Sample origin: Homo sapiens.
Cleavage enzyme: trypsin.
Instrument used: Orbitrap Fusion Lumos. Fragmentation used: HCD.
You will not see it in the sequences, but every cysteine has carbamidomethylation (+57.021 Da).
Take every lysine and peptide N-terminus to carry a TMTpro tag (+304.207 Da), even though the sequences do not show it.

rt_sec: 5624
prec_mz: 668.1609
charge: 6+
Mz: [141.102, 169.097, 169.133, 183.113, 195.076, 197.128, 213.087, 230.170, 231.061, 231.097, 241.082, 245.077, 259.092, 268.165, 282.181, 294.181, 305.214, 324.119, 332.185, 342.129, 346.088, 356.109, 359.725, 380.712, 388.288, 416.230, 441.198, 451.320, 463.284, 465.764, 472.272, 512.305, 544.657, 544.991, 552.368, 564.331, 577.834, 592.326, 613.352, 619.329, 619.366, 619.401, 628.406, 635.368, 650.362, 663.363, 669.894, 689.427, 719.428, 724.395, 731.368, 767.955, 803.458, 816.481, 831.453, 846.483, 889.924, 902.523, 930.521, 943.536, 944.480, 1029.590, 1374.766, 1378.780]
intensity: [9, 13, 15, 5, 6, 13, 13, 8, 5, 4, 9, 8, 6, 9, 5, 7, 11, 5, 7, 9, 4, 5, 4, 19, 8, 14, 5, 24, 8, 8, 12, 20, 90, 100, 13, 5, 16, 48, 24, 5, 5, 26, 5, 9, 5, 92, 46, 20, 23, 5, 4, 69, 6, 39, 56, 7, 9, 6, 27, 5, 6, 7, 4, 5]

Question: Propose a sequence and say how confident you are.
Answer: GTEAPAVVT[+79.9663]EEEDDDEETAPPVIAPRPDHTK (prob. 95%) or GTEAPAVVTEEEDDDEET[+79.9663]APPVIAPRPDHTK (prob. 5%)
Positional isomers that this scan does not fully resolve.

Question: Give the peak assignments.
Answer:
  451.320 y1
  552.368 y2
  689.427 y3
  577.834 y7^2
  613.352 y8^2
  669.894 y9^2
  719.428 y10^2
  767.955 y11^2
  512.305 y11^3
  816.481 y12^2
  544.657 y12^3
  902.523 y14^2
  463.284 b2
  592.326 b3
  663.363 b4
  831.453 b6
  930.521 b7
  1029.590 b8
  564.331 a3
  635.368 a4
  803.458 a6
  141.102 int(AP-28)
  169.097 int(AP)
  169.133 int(PV-28)
  197.128 int(PV)
  213.087 int(PD)
  231.061 int(DD)
  231.097 int(TE)
  241.082 int(EE-18)
  245.077 int(ED)
  259.092 int(EE)
  268.165 int(PAV)
  282.181 int(IAP)
  294.181 int(PPV)
  346.088 int(DDD)
  305.214 cleaved tag
  544.991 y12^3 M+1

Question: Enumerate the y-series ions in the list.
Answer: y1, y2, y3, y7, y8, y9, y10, y11, y12 and y14.

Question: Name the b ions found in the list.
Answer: b2, b3, b4, b6, b7 and b8.